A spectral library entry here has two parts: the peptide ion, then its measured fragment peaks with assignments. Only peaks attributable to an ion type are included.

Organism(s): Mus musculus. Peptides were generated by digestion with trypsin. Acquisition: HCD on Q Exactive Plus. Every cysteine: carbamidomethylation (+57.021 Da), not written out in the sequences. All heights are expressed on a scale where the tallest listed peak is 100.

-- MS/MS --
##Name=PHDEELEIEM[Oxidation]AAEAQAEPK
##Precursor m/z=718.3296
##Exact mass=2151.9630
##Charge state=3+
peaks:
200.103 (8) <int(AQ)>
215.138 (8) <int(EL-CO)>
219.079 (8) <int(M[Oxidation]A)>
226.154 (11) <y2-H2O>
235.119 (20) <b2>
243.133 (11) <int(EL)>
244.165 (62) <y2>
259.073 (12) <int(EM[Oxidation]-H2O)>
277.084 (24) <int(EM[Oxidation])>
350.145 (8) <b3>
355.199 (17) <y3-H2O>
400.182 (10) <int(AEAQ)>
425.683 (10) <b7++>
444.246 (11) <y4>
479.189 (10) <b4>
546.745 (9) <b9++>
572.307 (13) <y5>
608.229 (27) <b5>
620.260 (7) <b10++>
620.762 (8) <b10++ isotope>
643.340 (33) <y6>
693.317 (8) <a6>
721.313 (36) <b6>
772.381 (46) <y7>
822.360 (9) <a7>
832.344 (11) <b7-H2O>
843.420 (48) <y8>
850.355 (100) <b7>
914.455 (41) <y9>
945.432 (8) <b8-H2O>
963.442 (37) <b8>
1061.495 (17) <y10>
1092.482 (25) <b9>
1190.538 (8) <y11>
Est. probability: 99%

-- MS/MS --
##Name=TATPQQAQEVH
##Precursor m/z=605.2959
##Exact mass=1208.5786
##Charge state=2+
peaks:
84.045 (16) <Imm-E-H2O>
101.071 (18) <Imm-Q>
102.055 (8) <Imm-E>
110.071 (42) <Imm-H>
145.097 (57) <a2>
156.076 (90) <y1>
173.092 (100) <b2>
226.118 (41) <int(PQ)>
229.118 (18) <int(EV)>
255.144 (30) <y2>
274.139 (20) <b3>
354.176 (21) <int(PQQ)>
384.187 (9) <y3>
411.200 (17) <y7-H2O++>
425.215 (8) <int(PQQA)>
457.206 (6) <int(QAQE)>
460.219 (16) <y8-NH3++>
468.730 (91) <y8++>
510.252 (9) <y9-H2O++>
512.248 (8) <y4>
519.253 (20) <y9++>
553.270 (8) <int(PQQAQ)>
583.288 (33) <y5>
596.287 (31) <prec-H2O++>
694.317 (17) <y6-NH3>
711.337 (22) <y6>
822.375 (20) <y7-NH3>
839.401 (8) <y7>
936.451 (51) <y8>
Est. probability: 99%

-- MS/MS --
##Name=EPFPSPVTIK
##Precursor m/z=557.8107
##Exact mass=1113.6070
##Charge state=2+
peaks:
84.045 (9) <Imm-E-H2O>
84.081 (20) <Imm-K-NH3>
86.097 (53) <Imm-L/I>
102.055 (12) <a1>
120.081 (100) <Imm-F>
129.102 (21) <y1-H2O>
130.086 (15) <y1-NH3>
147.113 (20) <y1>
157.097 (8) <int(PS-CO)>
185.092 (11) <int(PS)>
187.144 (4) <int(TI-CO)>
197.128 (3) <int(PV)>
199.107 (6) <a2>
201.124 (4) <int(VT)>
209.091 (17) <b2-H2O>
215.139 (4) <int(TI)>
217.134 (11) <int(PF-CO)>
227.102 (4) <b2>
245.128 (8) <int(PF)>
260.198 (6) <y2>
298.175 (4) <int(PVT)>
361.244 (10) <y3>
371.229 (33) <y7++>
381.212 (4) <int(PSPV)>
444.764 (3) <y8++>
482.259 (4) <int(PSPVT)>
644.398 (19) <y6>
741.451 (46) <y7>
888.516 (10) <y8>
Est. probability: 99%